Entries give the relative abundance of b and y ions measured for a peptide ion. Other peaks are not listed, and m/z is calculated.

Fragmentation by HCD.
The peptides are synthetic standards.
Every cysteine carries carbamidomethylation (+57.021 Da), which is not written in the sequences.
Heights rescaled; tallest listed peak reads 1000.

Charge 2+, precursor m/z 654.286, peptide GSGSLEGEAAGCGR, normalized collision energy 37
1. 145.061;120 b2
2. 175.119;70 y1
3. 202.082;30 b3
4. 232.140;60 y2
5. 289.114;80 b4
6. 392.171;40 y3
7. 402.198;20 b5
8. 449.193;250 y4
9. 520.230;270 y5
10. 591.267;460 y6
11. 720.309;150 y7
12. 777.331;1000 y8
13. 906.373;670 y9
14. 1019.457;170 y10
15. 1106.490;30 y11
16. 1163.511;30 y12

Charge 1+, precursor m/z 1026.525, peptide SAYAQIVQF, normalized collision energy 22
1. 294.145;50 y2
2. 322.140;40 b3
3. 393.177;90 b4
4. 506.297;50 y4
5. 521.235;360 b5
6. 634.320;1000 b6
7. 705.393;130 y6
8. 733.388;950 b7
9. 861.446;380 b8
10. 868.456;50 y7

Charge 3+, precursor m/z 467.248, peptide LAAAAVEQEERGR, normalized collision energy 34
1. 175.119;20 y1
2. 185.128;240 b2
3. 232.140;30 y2
4. 256.166;60 b3
5. 259.146;10 y4 2+
6. 387.696;70 y6 2+
7. 388.242;30 y3
8. 452.218;60 y7 2+
9. 501.752;140 y8 2+
10. 517.284;20 y4
11. 537.270;300 y9 2+
12. 572.789;350 y10 2+
13. 608.307;1000 y11 2+
14. 643.826;550 y12 2+
15. 774.385;10 y6
16. 903.428;20 y7

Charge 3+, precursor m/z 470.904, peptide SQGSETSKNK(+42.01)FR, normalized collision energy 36
1. 175.119;290 y1
2. 216.098;280 b2
3. 273.119;30 b3
4. 322.187;220 y2
5. 367.719;140 y5 2+
6. 411.235;210 y6 2+
7. 461.759;270 y7 2+
8. 492.293;290 y3
9. 526.280;110 y8 2+
10. 545.262;190 b10 2+
11. 569.796;90 y9 2+
12. 598.307;430 y10 2+
13. 606.336;1000 y4
14. 734.431;470 y5
15. 821.463;750 y6
16. 922.510;470 y7
17. 1051.553;30 y8

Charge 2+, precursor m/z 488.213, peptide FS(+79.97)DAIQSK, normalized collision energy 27
1. 147.113;220 y1
2. 234.145;640 y2
3. 315.074;290 b2
4. 362.203;800 y3
5. 430.101;130 b3
6. 475.287;610 y4
7. 501.138;120 b4
8. 546.325;1000 y5
9. 661.352;920 y6
10. 828.350;670 y7

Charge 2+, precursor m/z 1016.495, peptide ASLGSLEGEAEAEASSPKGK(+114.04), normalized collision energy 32
1. 159.076;40 b2
2. 261.156;70 y1
3. 318.177;190 y2
4. 329.182;120 b4
5. 416.214;120 b5
6. 446.272;120 y3
7. 529.298;60 b6
8. 543.325;1000 y4
9. 630.357;350 y5
10. 658.341;70 b7
11. 717.389;340 y6
12. 788.426;410 y7
13. 844.405;80 b9
14. 915.442;30 b10
15. 917.469;310 y8
16. 937.461;60 y18 2+
17. 988.506;410 y9
18. 1044.484;50 b11
19. 1115.521;30 b12
20. 1117.548;290 y10
21. 1188.585;390 y11
22. 1317.628;130 y12
23. 1374.650;660 y13
24. 1503.692;400 y14
25. 1616.776;80 y15
26. 1703.808;50 y16

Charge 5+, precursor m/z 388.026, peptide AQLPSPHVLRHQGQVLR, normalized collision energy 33
1. 175.119;620 y1
2. 200.103;360 b2
3. 288.203;440 y2
4. 387.271;290 y3
5. 448.265;560 y11 3+
6. 472.272;40 b9 2+
7. 480.616;220 y12 3+
8. 497.289;70 y8 2+
9. 509.627;40 y13 3+
10. 515.330;40 y4
11. 541.978;30 y14 3+
12. 553.831;530 y9 2+
13. 572.352;120 y5
14. 603.365;1000 y10 2+
15. 671.894;450 y11 2+
16. 700.410;90 y6
17. 720.421;400 y12 2+
18. 763.937;190 y13 2+
19. 837.469;80 y7

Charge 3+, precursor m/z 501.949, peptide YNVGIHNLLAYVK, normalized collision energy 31
1. 147.113;390 y1
2. 246.181;210 y2
3. 278.114;610 b2
4. 377.182;40 b3
5. 409.245;140 y3
6. 479.279;820 y8 2+
7. 480.282;260 y4
8. 535.821;170 y9 2+
9. 564.332;880 y10 2+
10. 593.366;200 y5
11. 613.866;1000 y11 2+
12. 670.888;680 y12 2+
13. 706.450;130 y6
14. 820.493;410 y7
15. 911.473;20 b8
16. 957.552;290 y8
17. 1070.636;30 y9
18. 1095.595;120 b10
19. 1127.657;110 y10

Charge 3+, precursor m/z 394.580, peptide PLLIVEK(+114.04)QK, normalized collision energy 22
1. 147.113;90 y1
2. 211.144;210 b2
3. 259.158;40 y3 2+
4. 275.171;220 y2
5. 323.680;40 y4 2+
6. 324.228;530 b3
7. 373.214;60 y5 2+
8. 429.756;30 y6 2+
9. 437.312;1000 b4
10. 454.284;30 b7 2+
11. 486.298;50 y7 2+
12. 517.309;560 y3
13. 518.313;120 b8 2+
14. 536.381;330 b5
15. 542.840;20 y8 2+
16. 646.352;530 y4
17. 665.423;80 b6
18. 745.420;160 y5
19. 858.504;50 y6

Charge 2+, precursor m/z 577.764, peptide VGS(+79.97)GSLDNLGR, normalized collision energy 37
1. 157.097;110 b2
2. 175.119;190 y1
3. 232.140;290 y2
4. 324.096;60 b3
5. 344.193;10 y6 2+
6. 345.224;180 y3
7. 459.267;690 y4
8. 574.294;1000 y5
9. 687.378;630 y6
10. 774.410;380 y7
11. 831.432;260 y8

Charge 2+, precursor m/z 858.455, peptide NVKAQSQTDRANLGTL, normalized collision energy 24
1. 413.251;200 b4
2. 657.331;200 b12 2+
3. 713.873;600 b13 2+
4. 742.384;200 b14 2+
5. 751.900;1000 y14 2+
6. 792.908;600 b15 2+
7. 1175.601;400 y11
8. 1303.660;200 y12
9. 1374.697;600 y13